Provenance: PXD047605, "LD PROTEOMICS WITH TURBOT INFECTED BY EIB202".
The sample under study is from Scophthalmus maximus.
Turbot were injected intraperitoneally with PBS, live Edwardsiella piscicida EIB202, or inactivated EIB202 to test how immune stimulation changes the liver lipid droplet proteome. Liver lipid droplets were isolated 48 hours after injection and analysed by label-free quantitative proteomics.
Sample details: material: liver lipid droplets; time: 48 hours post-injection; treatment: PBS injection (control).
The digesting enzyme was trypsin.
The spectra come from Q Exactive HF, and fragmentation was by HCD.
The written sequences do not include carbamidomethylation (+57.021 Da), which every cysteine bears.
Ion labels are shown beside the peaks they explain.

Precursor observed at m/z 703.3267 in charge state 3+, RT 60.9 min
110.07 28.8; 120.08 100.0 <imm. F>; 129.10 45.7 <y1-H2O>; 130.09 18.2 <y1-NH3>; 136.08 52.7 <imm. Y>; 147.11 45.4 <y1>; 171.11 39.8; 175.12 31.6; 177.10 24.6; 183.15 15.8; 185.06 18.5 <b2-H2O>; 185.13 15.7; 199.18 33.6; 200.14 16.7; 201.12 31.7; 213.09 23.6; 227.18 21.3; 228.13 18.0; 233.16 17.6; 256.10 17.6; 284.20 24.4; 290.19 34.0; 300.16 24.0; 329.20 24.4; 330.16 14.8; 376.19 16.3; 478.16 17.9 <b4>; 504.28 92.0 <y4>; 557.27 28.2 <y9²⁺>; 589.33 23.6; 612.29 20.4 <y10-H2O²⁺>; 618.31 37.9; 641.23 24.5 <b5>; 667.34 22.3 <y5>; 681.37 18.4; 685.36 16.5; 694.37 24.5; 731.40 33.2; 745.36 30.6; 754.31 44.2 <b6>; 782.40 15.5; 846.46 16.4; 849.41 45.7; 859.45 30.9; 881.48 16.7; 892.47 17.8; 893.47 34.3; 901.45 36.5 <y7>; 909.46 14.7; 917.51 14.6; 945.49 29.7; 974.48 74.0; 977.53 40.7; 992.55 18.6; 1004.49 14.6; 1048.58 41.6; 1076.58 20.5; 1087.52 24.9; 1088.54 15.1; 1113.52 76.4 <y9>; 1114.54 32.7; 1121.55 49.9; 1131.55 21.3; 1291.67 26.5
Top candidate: DSQM[+15.9949]YLIQPDSFYPPYK (confident)
PTMs: oxidation on M4
Formula: C98H138N20O30S
Theoretical neutral mass: 2106.9608 Da
Share of listed intensity explained: 34%
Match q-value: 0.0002
Precursor neutral mass: 2106.958 Da
Stretches of unproven order: D1-M4, I7-Q8, P9-D10, S11-F12, P14-Y16